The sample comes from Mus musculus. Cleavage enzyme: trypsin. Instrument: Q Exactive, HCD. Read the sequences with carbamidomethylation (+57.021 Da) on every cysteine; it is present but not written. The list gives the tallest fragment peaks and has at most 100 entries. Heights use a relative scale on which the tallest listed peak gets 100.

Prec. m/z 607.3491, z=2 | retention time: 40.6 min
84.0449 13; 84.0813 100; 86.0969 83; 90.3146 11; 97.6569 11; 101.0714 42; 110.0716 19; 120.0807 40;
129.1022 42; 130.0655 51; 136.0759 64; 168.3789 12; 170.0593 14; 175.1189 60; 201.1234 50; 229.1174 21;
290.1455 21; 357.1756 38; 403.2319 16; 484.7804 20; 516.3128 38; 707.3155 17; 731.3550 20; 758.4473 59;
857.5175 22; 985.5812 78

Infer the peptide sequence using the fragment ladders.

Precursor at m/z 607.3491 and 2+, hence neutral mass 1212.684 Da.

y series, read from the C-terminus, beginning at water plus a proton (19.018):
y1 175.1189: +156.1011 = R
y2 290.1455: +115.0266 = D
y3 403.2319: +113.0864 = L/I
y4 516.3128: +113.0809 = L/I
y? 758.4473: +242.1345 = a gap, perhaps E + L/I, or K + N
y? 857.5175: +99.0702 = V
y? 985.5812: +128.0637 = Q
Last y ion to whole peptide (MH+): 228.11 = a gap, perhaps D + L/I, or E + V, or M + P

b series from the N-terminal end, starting value H+ (1.007):
b2 229.1174: +228.1101 = a gap, perhaps D + L/I, or E + V, or M + P
b3 357.1756: +128.0582 = Q

So far the sequence reads <228.1101>QV<242.1345>LLDR, with masses in place of the unread parts. Leu and Ile weigh the same, so both are written L.

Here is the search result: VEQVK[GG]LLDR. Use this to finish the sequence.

The gap of 228.1101 is VE, calculated 228.111.
The gap of 242.1345 is K[GG], calculated 242.138.
Whole peptide: calculated 1212.683 Da, measured 1212.684.

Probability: 99%
Peak labels:
y1: 175.1189
y2: 290.1455
y3: 403.2319
y4: 516.3128
y5: 758.4473
y6: 857.5175
y7: 985.5812
b2: 229.1174
b3: 357.1756
y7-NH3 2+: 484.7804
a2: 201.1234
immonium E-H2O: 84.0449
immonium L/I: 86.0969
immonium Q: 101.0714